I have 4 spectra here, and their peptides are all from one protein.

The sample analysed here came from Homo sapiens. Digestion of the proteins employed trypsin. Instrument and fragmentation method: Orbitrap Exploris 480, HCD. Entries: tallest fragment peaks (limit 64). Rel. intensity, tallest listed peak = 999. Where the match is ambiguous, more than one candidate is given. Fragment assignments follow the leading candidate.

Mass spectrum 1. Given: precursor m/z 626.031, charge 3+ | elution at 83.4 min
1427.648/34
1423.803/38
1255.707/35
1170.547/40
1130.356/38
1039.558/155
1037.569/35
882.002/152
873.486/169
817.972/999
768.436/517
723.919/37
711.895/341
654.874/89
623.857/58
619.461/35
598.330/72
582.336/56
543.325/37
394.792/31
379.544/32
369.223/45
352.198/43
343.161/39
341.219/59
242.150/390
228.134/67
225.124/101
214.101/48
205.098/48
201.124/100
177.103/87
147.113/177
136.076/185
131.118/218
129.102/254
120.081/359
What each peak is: y15 2+ = 817.972; y14 2+ = 768.436; b2 = 242.150; y13 2+ = 711.895; y16-NH3 2+ = 873.486; y10 = 1039.558; y16 2+ = 882.002; b2-NH3 = 225.124; y12 2+ = 654.874; y11 2+ = 598.330; int. QV = 228.134; b3 = 341.219; y3 = 369.223; y3-NH3 = 352.198
Proposed peptide: LQVINIRPITTGNSPPR
Estimated confidence: 0.99
Alternatives: none found

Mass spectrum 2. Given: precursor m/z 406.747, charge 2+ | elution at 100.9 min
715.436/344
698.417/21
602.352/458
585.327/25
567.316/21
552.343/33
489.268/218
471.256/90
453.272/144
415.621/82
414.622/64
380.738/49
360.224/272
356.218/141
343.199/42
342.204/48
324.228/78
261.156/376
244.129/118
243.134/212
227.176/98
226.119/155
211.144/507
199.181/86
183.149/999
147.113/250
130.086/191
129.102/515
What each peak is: a2 = 183.149; y1-H2O = 129.102; b2 = 211.144; y5 = 602.352; y2 = 261.156; y6 = 715.436; y3 = 360.224; y1 = 147.113; y4 = 489.268; int. IE = 243.134; y1-NH3 = 130.086; b4 = 453.272; int. LIE = 356.218; y2-NH3 = 244.129; int. LI = 227.176; y4-H2O = 471.256; int. LI-CO = 199.181; b3 = 324.228; int. IEV = 342.204; y3-NH3 = 343.199; b5 = 552.343; y5-NH3 = 585.327
Proposed peptide: PLIEVNK
Estimated confidence: 0.99
Alternatives: none found

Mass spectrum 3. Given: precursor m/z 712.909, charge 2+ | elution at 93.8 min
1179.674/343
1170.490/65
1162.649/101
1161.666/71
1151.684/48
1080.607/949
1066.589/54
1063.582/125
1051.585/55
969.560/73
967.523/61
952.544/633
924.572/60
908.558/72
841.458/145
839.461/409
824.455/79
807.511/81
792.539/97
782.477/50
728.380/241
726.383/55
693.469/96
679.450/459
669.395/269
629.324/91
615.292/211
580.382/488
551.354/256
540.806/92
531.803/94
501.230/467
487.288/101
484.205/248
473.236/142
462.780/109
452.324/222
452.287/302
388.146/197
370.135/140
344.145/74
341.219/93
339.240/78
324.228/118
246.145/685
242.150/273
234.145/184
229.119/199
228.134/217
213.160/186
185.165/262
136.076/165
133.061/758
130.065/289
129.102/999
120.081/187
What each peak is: b10 = 1080.607; y1 = 133.061; y2 = 246.145; b9 = 952.544; b5 = 501.230; b8 = 839.461; b11 = 1179.674; int. PILQ = 452.287; int. LQ = 242.150; int. VI-CO = 185.165; int. PILQV = 551.354; b5-NH3 = 484.205; int. IKPI = 452.324; y2-H2O = 228.134; y2-NH3 = 229.119; b4 = 388.146; int. VI = 213.160; a5 = 473.236; b4-H2O = 370.135; b10-NH3 = 1063.582; int. PIL = 324.228; b11-NH3 = 1162.649; b10-H2O 2+ = 531.803; int. LQV = 341.219; b10 2+ = 540.806; b6 = 629.324; int. IKP = 339.240; b11-H2O = 1161.666; b7 = 726.383; a11 = 1151.684
Proposed peptide: GDTNIKPILQVIN
Estimated confidence: 0.99
Alternatives: none found

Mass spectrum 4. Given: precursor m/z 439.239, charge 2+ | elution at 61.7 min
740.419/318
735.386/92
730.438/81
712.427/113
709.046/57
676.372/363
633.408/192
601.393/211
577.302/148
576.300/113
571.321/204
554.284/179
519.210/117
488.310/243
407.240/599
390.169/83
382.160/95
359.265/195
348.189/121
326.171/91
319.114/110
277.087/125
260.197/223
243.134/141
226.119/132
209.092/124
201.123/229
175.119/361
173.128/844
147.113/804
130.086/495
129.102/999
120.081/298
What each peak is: y1-H2O = 129.102; y1 = 147.113; precursor-CH4SO 2+ = 407.240; y1-NH3 = 130.086; y4 = 488.310; y2 = 260.197; y5 = 601.393; y3 = 359.265; b5-CH4SO = 554.284; b2 = 277.087; b4 = 519.210; y6-H2O = 712.427; b3-CH4SO = 326.171; b3 = 390.169; y6 = 730.438
Proposed peptide: M(+15.99)ELEVLK
Estimated confidence: 0.99
Alternatives: none found

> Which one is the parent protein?
Replication protein A 70 kDa DNA-binding subunit (RPA1, P27694).

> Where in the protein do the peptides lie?
GDTNIKPILQVIN (17-29), LQVINIRPITTGNSPPR (25-41), MELEVLK (97-103), PLIEVNK (247-253).

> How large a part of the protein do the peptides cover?
39 of 616 residues; coverage 6%.